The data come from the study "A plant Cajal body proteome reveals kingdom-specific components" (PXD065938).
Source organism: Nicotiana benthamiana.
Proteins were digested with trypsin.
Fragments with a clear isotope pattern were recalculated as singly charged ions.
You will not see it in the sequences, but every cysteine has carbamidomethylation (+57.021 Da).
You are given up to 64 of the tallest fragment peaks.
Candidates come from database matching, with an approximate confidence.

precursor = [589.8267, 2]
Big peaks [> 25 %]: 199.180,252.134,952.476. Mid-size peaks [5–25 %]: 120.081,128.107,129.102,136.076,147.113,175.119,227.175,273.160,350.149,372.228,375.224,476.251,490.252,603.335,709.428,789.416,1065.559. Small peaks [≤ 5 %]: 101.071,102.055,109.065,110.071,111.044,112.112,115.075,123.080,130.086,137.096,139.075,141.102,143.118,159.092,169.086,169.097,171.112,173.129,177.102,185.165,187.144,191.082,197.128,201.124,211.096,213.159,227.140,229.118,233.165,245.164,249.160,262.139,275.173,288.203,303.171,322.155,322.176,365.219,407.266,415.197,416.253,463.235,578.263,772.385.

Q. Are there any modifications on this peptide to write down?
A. None.

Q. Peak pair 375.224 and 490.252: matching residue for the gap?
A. The spacing comes out at 115.028. That corresponds to aspartate (D), residue mass 115.027.

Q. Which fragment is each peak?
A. 147.113 (y1 +K), 262.139 (y2 +D), 375.224 (y3 +L), 490.252 (y4 +D), 603.335 (y5 +L), 789.416 (y6 +W), 952.476 (y7 +Y), 1065.559 (y8 +L), 227.175 (b2 +IL), 129.102 (y1-H2O), 130.086 (y1-NH3), 772.385 (y6-NH3), 372.228 (b3-H2O), 199.180 (a2), 201.124 (int LD-CO), 229.118 (int LD), 322.155 (int YW-CO), 350.149 (int YW), 415.197 (int WLD), 463.235 (int LYW), 578.263 (int YWLD), 136.076 (imm. Y), 159.092 (imm. W)

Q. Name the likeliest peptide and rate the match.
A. ILYWLDLDK 99%

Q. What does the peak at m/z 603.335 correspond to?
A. The identity of the m/z 603.335 peak is y5: the last 5 residues (LDLDK), charge 1+.